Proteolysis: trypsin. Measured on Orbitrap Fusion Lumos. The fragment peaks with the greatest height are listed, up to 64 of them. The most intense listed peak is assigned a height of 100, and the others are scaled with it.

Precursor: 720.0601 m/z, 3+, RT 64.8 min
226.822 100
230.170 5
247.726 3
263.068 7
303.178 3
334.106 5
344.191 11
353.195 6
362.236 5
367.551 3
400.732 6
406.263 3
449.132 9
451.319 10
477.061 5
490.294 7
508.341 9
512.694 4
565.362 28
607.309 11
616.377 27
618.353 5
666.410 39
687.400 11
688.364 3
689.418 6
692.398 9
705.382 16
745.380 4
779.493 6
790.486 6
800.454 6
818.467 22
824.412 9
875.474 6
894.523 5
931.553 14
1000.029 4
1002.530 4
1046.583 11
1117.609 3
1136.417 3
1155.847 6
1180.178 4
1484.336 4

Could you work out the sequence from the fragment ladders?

The precursor's neutral mass is 2157.158 Da, given m/z 720.0601 and charge 3+.

y series from the C-terminal end, starting value H2O + H+ (19.018):
y1 451.319: +432.301 = K(+304.21)
y2 508.341: +57.022 = G
y3 565.362: +57.021 = G
y4 666.410: +101.048 = T
y5 779.493: +113.083 = L/I
y6 894.523: +115.030 = D
Subtracting the last y ion from MH+: 1263.64 = a stretch of undetermined residues

b series, read from the N-terminus, starting from a proton (1.007):
b1 362.236: +361.229 = G with the terminal +304.21
b2 490.294: +128.058 = Q
b3 618.353: +128.059 = Q
b4 705.382: +87.029 = S
b5 818.467: +113.085 = L/I
b6 931.553: +113.086 = L/I
b7 1046.583: +115.030 = D
b8 1117.609: +71.026 = A

Given the precursor mass, the b ion at 1117.609 and the y ion at 894.523 break bonds that are 147.04 apart: M(+15.99)

The matching peptide is (tmtpro)-GQQSIIDAM(ox)DITGGK(tmtpro); 2157.160 Da is its calculated mass. The mass differences alone cannot distinguish L from I.

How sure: 0.99
Peak assignments: 666.410 = y4; 565.362 = y3; 818.467 = b5; 705.382 = b4; 931.553 = b6; 1046.583 = b7; 451.319 = y1; 449.132 = int DAM(ox)D; 508.341 = y2; 490.294 = b2; 263.068 = int M(ox)D; 800.454 = b5-H2O; 779.493 = y5; 618.353 = b3; 894.523 = y6; 362.236 = b1; 334.106 = int DAM(ox); 1117.609 = b8; 688.364 = b4-NH3